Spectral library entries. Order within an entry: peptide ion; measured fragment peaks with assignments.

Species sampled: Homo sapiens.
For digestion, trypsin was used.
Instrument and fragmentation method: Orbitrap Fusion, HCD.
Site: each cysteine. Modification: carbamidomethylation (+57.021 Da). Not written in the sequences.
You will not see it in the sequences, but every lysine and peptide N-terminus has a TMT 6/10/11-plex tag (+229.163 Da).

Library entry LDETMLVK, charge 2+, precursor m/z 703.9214
173.463:1143
186.113:1427
214.107:2912
226.119:960
230.170:7472 (whole tag)
248.181:1599
285.144:4434
315.259:1111 (a1)
343.254:1790 (b1)
356.181:2392
376.275:9999 (y1)
439.219:2155
447.313:1872
457.231:953
458.281:4329 (b2)
475.344:1953 (y2)
504.334:2800
560.398:1271
575.372:2260
587.325:1811 (b3)
588.428:1640 (y3)
659.391:1128
681.909:994
688.370:1444 (b4)
689.417:3217
694.917:1625 (precursor-H2O(2+))
719.472:1299 (y4)
818.458:2863
819.402:2168
820.517:1902 (y5)
886.198:951
932.495:3609 (b6)
949.489:1313
949.566:1760 (y6)
1031.564:3158 (b7)
1050.548:2017
1064.588:2634 (y7)
1177.673:1155
1248.709:5746
1249.708:8087
Conf.: 99%

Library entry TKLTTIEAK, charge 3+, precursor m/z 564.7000
110.071:1546
136.076:1845
173.461:2469
191.082:644
230.170:3850 (whole tag)
248.181:2938
265.118:1824
293.113:1912
344.741:939 (b2(2+))
354.145:1387
376.275:4544 (y1)
401.283:929 (b3(2+))
447.313:2518 (y2)
451.807:2249 (b4(2+))
502.332:2620 (b5(2+))
505.319:5594
529.363:654
544.876:797
550.026:2322
558.698:1954 (precursor-H2O(3+))
558.874:1631 (b6(2+))
559.371:1737 (b6(2+) iso1)
576.355:2956 (y3)
612.255:838
618.403:4820
623.395:2481 (b7(2+))
658.915:934 (b8(2+))
689.441:1354 (y4)
723.407:1176
731.966:1717
732.471:1728
747.444:2858
758.976:683
767.487:3504
767.987:8846
768.428:1197
768.490:9999
790.488:1722 (y5)
891.534:1177 (y6)
910.508:997
Conf.: 99%

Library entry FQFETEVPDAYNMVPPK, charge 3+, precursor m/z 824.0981
120.081:646 (immonium F)
136.076:1142 (immonium Y)
173.452:681
173.461:3452
213.087:1483 (internal PD)
230.170:2040 (whole tag)
238.093:1089
248.180:709
278.113:567 (internal YN)
284.124:2254 (internal PDA)
285.694:1903 (y3(2+))
376.276:5825 (y1)
447.186:612 (internal PDAY)
473.328:3178 (y2)
561.232:1400 (internal PDAYN)
570.381:9999 (y3)
652.365:595 (b3)
669.451:1050 (y4)
670.446:630
692.271:834 (internal PDAYNM)
781.409:806 (b4)
817.914:686
818.418:1268 (precursor-NH3(3+))
820.256:3559
820.507:3630
829.407:1028
829.907:1254
882.457:667 (b5)
970.544:561
1011.499:4858 (b6)
1040.541:786
1040.962:749
1041.640:741
1085.591:1134
1110.567:7358 (b7)
1214.635:1097
1313.707:1276
1323.652:587
1393.677:669 (b10)
1394.686:710 (b10 iso1)
Conf.: 99%

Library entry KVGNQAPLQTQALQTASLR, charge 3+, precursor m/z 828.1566
173.461:1666
175.119:1027 (y1)
183.149:698
230.170:898 (whole tag)
339.203:831 (internal PLQ)
479.316:3361
493.314:5577 (b5(2+))
514.835:2639
528.832:9999 (b6(2+))
547.320:1040 (y5)
577.358:921 (b7(2+))
633.901:2305 (b8(2+))
675.378:1396 (y6)
697.930:2755 (b9(2+))
713.905:1177 (y13(2+))
714.407:1250 (y13(2+) iso1)
748.453:719 (b10(2+))
748.956:936 (b10(2+) iso1)
788.463:1797 (y7)
812.488:763 (b11(2+))
812.983:1036 (b11(2+) iso1)
816.037:819
816.236:796
822.484:2329 (precursor-NH3(3+))
822.817:4760 (precursor-NH3(3+) iso1)
848.004:1014 (b12(2+))
848.505:1177 (b12(2+) iso1)
857.560:1003 (b4)
859.499:2570 (y8)
985.621:2022 (b5)
987.555:2106 (y9)
1028.663:940 (a6)
1056.658:3694 (b6)
1088.606:4141 (y10)
1163.666:1278
1199.638:722 (y11-NH3)
1216.664:2396 (y11)
1329.748:1003 (y12)
1426.802:5002 (y13)
1427.804:5520 (y13 iso1)
Conf.: 99%